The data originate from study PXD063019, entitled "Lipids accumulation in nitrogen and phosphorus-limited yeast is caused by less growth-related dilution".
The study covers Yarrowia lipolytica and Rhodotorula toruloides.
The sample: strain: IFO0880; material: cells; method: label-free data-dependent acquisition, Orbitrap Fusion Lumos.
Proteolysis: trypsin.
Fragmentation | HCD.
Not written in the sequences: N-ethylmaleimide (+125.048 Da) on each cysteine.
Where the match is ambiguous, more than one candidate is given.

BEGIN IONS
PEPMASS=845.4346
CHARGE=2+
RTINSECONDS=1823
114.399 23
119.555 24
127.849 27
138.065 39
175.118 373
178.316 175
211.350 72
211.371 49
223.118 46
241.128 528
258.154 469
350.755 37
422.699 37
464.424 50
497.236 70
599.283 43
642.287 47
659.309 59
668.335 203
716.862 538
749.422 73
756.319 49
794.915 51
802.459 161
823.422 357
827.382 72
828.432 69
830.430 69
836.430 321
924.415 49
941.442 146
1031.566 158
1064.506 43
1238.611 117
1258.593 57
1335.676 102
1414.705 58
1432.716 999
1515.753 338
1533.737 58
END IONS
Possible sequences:
  TRPPPSLPANPSQGDR (almost certain, 99%)
Modified residues: none; Error: -2.8 ppm; Intensity explained: 75%; Bonds covered: 8 of 15; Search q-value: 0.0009; Measured neutral mass: 1688.855 Da; Residues whose order the peaks leave open: P5-L7, A9-N10, P11-D15
Labelled peaks: 175.12 -> y1, 241.13 -> b2-NH3, 258.15 -> b2, 422.70 -> y8^2+, 642.29 -> y6-NH3, 659.31 -> y6, 668.34 -> y13^2+, 716.86 -> y14^2+, 749.42 -> b7, 756.32 -> y7-NH3, 794.92 -> y15^2+, 836.43 -> prec-H2O^2+, 924.42 -> y9-NH3, 941.44 -> y9, 1031.57 -> b10, 1238.61 -> y12, 1335.68 -> y13, 1414.71 -> y14-H2O, 1432.72 -> y14, 1515.75 -> b15